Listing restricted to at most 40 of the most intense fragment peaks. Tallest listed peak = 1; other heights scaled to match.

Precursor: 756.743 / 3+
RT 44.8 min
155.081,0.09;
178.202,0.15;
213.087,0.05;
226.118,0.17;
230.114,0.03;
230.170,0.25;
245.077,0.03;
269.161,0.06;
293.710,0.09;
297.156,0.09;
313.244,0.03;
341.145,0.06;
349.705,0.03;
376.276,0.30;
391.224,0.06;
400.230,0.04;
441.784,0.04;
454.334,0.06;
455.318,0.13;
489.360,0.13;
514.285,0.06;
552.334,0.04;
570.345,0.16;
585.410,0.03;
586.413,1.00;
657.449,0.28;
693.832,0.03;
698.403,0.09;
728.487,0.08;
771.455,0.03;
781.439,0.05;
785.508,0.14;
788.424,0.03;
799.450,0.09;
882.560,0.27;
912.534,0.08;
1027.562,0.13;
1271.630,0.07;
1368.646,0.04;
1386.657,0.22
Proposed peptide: K(tmt)PDQTLDEDDPGAAPLK(tmt)
Confidence: 0.90
Lower-ranked matches: (tmt)-KPDQTLDEDDPGAAPLK(tmt), probability 0.10
The fragments leave the site open.
Calculated mass: 2267.2051 Da; Matched intensity: 93%; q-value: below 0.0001; Organism: Mus musculus; Measured neutral mass: 2267.207 Da
Peak annotations for the first candidate: 376.276 is y1; 489.360 is y2; 586.413 is y3; 293.710 is y3²⁺; 657.449 is y4; 728.487 is y5; 785.508 is y6; 882.560 is y7; 441.784 is y7²⁺; 455.318 is b2; 570.345 is b3; 698.403 is b4; 349.705 is b4²⁺; 799.450 is b5; 400.230 is b5²⁺; 912.534 is b6; 1027.562 is b7; 514.285 is b7²⁺; 1271.630 is b9; 1386.657 is b10; 693.832 is b10²⁺; 552.334 is b3-H2O; 781.439 is b5-H2O; 391.224 is b5-H2O²⁺; 1368.646 is b10-H2O; 771.455 is a5; 155.081 is internal PG; 213.087 is internal PD; 226.118 is internal PGA; 230.114 is internal QT; 245.077 is internal DE; 297.156 is internal PGAA; 341.145 is internal PDQ; 230.170 is tag ion

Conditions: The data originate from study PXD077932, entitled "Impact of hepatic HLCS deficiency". The sample analysed here came from Mus musculus. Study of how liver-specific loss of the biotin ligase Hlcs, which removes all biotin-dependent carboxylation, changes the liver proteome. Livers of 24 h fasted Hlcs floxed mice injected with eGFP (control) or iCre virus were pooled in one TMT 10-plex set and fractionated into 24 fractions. Sample details: run type: fraction series; material: liver; genotype: Hlcs floxed; time: 24 h fasted; tmt mix: eGFP-injected control and iCre-injected Hlcs liver knockout; fraction: 23. The sample was digested using trypsin. Fragmentation by HCD; spectra measured on Orbitrap Fusion Lumos.